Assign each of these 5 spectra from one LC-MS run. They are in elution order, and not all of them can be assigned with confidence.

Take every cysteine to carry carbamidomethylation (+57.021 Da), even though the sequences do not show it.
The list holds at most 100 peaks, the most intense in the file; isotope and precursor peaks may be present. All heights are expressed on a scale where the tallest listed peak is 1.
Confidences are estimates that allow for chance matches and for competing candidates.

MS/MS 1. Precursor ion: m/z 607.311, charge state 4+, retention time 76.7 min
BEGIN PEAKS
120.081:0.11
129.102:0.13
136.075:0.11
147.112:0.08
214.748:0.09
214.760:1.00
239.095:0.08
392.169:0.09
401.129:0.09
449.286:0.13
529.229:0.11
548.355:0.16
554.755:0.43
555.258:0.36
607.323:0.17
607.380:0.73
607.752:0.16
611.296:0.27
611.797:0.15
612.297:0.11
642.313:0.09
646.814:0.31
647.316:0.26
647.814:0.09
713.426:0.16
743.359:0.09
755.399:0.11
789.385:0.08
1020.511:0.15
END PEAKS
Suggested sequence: HVIVVAGDGDGLAIGGNHTIHGCR picked at isotope +1 90%
Mods: only the fixed ones; Monoisotopic mass: 2424.2081 Da; Matched intensity: 49%; Source protein: OorB subunit of 2-oxoglutarate:acceptor oxidoreductase (NAMH_1227, B9L5I2); Position in protein: 88-111; Measured neutral mass: 2425.215 Da (M+1 peak)
Fragment ions: 392.169: y3, 449.286: b4, 529.229: y4, 548.355: b5, 554.755: y10(2+), 555.258: y10(2+) iso1, 611.296: y11(2+), 611.797: y11(2+) iso1, 612.297: y11(2+) iso2, 642.313: y5, 646.814: y12(2+), 647.316: y12(2+) iso1, 647.814: y12(2+) iso2, 743.359: y6, 789.385: y15(2+), 1020.511: b11

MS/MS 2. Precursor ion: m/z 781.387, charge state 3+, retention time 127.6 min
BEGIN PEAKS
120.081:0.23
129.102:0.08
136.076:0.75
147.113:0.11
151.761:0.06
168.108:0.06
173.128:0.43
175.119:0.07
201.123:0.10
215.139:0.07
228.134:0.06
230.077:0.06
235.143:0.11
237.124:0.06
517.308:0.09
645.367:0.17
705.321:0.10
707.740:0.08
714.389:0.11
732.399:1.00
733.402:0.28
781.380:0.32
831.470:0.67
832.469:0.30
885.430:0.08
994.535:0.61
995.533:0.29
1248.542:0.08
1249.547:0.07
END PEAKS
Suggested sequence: SIGGNFENSLNDVYVSQTQIR picked at isotope +1 90%
Mods: none; Monoisotopic mass: 2340.1346 Da; Matched intensity: 84%; Source protein: Transcription termination factor Rho (rho, B9L8I1); Position in protein: 93-113; Measured neutral mass: 2341.139 Da (M+1 peak)
Fragment ions: 120.081: imm. F, 136.076: imm. Y, 173.128: a2, 175.119: y1, 201.123: b2, 228.134: int(LN), 230.077: int(ND), 517.308: y4, 645.367: y5, 705.321: b7, 714.389: y6-H2O, 732.399: y6, 733.402: y6 iso1, 831.470: y7, 832.469: y7 iso1, 994.535: y8, 995.533: y8 iso1, 1248.542: b12, 1249.547: b12 iso1

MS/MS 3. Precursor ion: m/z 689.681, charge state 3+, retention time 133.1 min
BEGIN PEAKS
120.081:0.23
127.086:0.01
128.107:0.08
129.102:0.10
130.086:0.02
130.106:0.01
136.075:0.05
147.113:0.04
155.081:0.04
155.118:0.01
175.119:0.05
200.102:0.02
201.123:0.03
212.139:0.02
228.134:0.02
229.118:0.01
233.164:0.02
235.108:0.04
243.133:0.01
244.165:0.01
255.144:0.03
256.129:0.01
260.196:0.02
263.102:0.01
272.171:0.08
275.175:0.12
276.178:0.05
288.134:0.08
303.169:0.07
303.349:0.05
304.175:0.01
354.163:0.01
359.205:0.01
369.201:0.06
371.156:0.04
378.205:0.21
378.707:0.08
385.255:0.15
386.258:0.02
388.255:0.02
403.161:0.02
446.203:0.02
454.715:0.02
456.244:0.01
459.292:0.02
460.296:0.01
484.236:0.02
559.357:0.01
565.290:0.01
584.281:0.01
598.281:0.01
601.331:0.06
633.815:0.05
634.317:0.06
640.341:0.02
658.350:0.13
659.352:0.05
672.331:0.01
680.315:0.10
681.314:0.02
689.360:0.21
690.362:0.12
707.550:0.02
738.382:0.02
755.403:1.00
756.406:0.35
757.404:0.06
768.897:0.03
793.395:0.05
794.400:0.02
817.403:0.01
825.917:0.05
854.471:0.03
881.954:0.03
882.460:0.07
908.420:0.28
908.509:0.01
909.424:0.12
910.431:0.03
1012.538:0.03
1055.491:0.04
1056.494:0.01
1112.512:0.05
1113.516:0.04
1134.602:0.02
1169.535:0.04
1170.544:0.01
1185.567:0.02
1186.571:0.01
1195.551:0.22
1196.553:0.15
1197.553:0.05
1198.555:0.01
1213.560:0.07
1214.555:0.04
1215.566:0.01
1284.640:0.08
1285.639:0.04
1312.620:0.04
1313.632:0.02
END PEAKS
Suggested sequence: unidentified
Measured neutral mass: 2066.021 Da

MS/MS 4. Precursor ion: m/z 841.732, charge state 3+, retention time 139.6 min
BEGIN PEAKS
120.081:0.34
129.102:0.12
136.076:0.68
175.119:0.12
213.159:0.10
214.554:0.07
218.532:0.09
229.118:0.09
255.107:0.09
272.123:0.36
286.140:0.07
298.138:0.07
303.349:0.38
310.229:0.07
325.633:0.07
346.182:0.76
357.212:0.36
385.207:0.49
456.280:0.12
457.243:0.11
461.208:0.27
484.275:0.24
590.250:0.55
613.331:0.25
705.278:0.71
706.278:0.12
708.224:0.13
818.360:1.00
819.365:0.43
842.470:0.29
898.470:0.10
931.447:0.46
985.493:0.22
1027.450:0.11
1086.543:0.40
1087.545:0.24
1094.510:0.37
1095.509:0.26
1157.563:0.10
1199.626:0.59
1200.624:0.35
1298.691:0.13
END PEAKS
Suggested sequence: IGSSYFQNFIGSQYIIDEN[+0.9840]GNR 90%
Mods: deamidation on N19; Monoisotopic mass: 2522.1714 Da; Matched intensity: 54%; Source protein: Anaerobic ribonucleoside-triphosphate reductase (nrdD, B9L713); Position in protein: 378-399; Measured neutral mass: 2522.174 Da
Fragment ions: 120.081: imm. F, 136.076: imm. Y, 175.119: y1, 229.118: int(ID), 346.182: y3, 461.208: y4, 590.250: y5, 705.278: y6, 706.278: y6 iso1, 818.360: y7, 819.365: y7 iso1, 931.447: y8, 1027.450: b9-NH3, 1094.510: y9, 1095.509: y9 iso1, 1157.563: b10

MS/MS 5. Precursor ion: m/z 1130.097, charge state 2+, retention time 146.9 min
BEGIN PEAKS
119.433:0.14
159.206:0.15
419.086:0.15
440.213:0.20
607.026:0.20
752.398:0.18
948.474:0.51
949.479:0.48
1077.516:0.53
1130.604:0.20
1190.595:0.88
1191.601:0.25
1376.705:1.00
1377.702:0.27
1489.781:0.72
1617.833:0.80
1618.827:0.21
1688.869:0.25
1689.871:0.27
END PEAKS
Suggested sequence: EAIGSLAGALSVLEGGTQTE[+14.0157]VSR 30%
Measured neutral mass: 2258.179 Da
Fragment ions: 440.213: b5-H2O, 752.398: b9-H2O, 948.474: y9, 949.479: y9 iso1, 1077.516: y10, 1190.595: y11, 1191.601: y11 iso1, 1376.705: y13, 1377.702: y13 iso1, 1489.781: y14, 1617.833: y16, 1618.827: y16 iso1, 1688.869: y17, 1689.871: y17 iso1

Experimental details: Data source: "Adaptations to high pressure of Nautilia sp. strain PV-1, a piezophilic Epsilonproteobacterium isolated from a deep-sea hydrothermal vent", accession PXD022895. The sample analysed here came from Nautilia sp. PV-1. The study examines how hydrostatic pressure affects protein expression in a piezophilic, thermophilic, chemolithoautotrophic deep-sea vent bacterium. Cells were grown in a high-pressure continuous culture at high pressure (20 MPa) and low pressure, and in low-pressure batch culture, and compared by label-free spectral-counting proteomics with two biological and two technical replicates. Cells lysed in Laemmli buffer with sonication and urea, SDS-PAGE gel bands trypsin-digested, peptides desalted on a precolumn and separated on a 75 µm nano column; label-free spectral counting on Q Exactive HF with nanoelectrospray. Experimental condition: strain: PV-1; material: cells; genome: NZ_CP026530. Proteins were cut into peptides with trypsin. Analysis was carried out on Q Exactive HF.